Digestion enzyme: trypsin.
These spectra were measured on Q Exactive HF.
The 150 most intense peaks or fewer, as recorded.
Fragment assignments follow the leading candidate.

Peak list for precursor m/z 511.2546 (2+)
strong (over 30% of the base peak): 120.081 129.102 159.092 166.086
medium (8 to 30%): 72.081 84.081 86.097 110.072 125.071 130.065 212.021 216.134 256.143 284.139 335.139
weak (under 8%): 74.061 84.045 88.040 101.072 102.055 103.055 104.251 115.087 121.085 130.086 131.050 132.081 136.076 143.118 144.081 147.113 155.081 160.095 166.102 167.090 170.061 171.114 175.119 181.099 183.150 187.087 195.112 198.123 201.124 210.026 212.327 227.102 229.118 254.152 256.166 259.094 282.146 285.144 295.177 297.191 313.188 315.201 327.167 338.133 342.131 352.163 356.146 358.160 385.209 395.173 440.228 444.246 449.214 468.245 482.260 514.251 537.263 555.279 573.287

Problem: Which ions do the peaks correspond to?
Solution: [(72.081, "imm. V"), (84.045, "imm. E-H2O"), (84.081, "imm. K-NH3"), (102.055, "imm. E"), (120.081, "imm. F"), (121.085, "imm. F isotope"), (159.092, "imm. W"), (160.095, "imm. W isotope"), (166.086, "y1"), (167.090, "y1 isotope"), (198.123, "b2-H2O"), (201.124, "internal VE-CO"), (216.134, "b2"), (227.102, "internal EP"), (229.118, "internal VE"), (256.143, "internal PW-CO"), (259.094, "internal EE"), (284.139, "internal PW"), (285.144, "internal PW isotope"), (297.191, "b3-H2O"), (315.201, "b3"), (338.133, "internal EEP-H2O"), (352.163, "y2"), (356.146, "internal EEP"), (358.160, "internal VEE"), (444.246, "b4"), (449.214, "y3"), (555.279, "b5-H2O"), (573.287, "b5")]

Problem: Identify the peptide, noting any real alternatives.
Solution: SKVEEPWF
P(correct): 99%

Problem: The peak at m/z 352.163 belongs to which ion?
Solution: m/z 352.163 corresponds to y2, i.e. the last 2 residues (WF), charge 1+.

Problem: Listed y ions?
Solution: y1, y2 and y3.

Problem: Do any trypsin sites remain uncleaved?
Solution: 1 (after K2).